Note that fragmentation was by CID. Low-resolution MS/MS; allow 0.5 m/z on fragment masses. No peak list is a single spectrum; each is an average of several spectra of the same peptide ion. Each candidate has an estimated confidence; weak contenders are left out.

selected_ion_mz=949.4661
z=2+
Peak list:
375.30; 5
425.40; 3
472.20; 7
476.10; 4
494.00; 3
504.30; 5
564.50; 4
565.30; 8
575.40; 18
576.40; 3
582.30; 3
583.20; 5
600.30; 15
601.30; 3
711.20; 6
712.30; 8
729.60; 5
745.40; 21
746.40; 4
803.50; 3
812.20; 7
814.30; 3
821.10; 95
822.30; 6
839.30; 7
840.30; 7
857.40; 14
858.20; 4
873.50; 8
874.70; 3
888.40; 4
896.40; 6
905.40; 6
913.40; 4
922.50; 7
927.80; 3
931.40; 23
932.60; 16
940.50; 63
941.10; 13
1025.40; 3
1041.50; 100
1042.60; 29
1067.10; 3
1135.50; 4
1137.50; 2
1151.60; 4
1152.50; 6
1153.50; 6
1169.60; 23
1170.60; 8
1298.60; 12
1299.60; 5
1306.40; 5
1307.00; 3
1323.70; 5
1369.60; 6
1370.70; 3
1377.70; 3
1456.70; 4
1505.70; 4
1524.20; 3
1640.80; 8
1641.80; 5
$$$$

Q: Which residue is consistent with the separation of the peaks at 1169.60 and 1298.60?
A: The distance between the peaks is 129.00, which fits the residue mass of glutamate (E), 129.04.

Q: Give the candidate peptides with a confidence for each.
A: QEPSSAEQPAQGIAESLR [very high, 99%]

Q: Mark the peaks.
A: y3+ 375.30; y4+ 504.30; y5+ 575.40; y7+ 745.40; y8+ 873.50; y10+ 1041.50; y11+ 1169.60; y12+ 1298.60; y13+ 1369.60; y14+ 1456.70; y16+ 1640.80; y16++ 821.10; b6+ 600.30; b8+ 857.40; b10+ 1025.40; b13+ 1323.70; y11-H2O+ 1151.60; y11-NH3+ 1152.50; b6-H2O+ 582.30; b6-NH3+ 583.20; b7-H2O+ 711.20; b7-NH3+ 712.30; b8-H2O+ 839.30; b8-NH3+ 840.30; b11-H2O+ 1135.50; b14-NH3+ 1377.70; b15-H2O+ 1505.70; precursor-H2O++ 940.50; y5+ iso1 576.40; b6+ iso1 601.30; y7+ iso1 746.40; y10+ iso1 1042.60; y11+ iso1 1170.60; y12+ iso1 1299.60; y13+ iso1 1370.70; y16+ iso1 1641.80

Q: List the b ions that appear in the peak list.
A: b6, b8, b10 and b13.

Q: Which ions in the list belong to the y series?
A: y3, y4, y5, y7, y8, y10, y11, y12, y13, y14 and y16.

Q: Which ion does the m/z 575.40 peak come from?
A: The annotation at m/z 575.40 is y5+, which stands for the last 5 residues (AESLR), charge 1+.

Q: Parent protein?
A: Enhancer of mRNA-decapping protein 4-like protein pdc1 (pdc1, O13892), residues 923 to 940.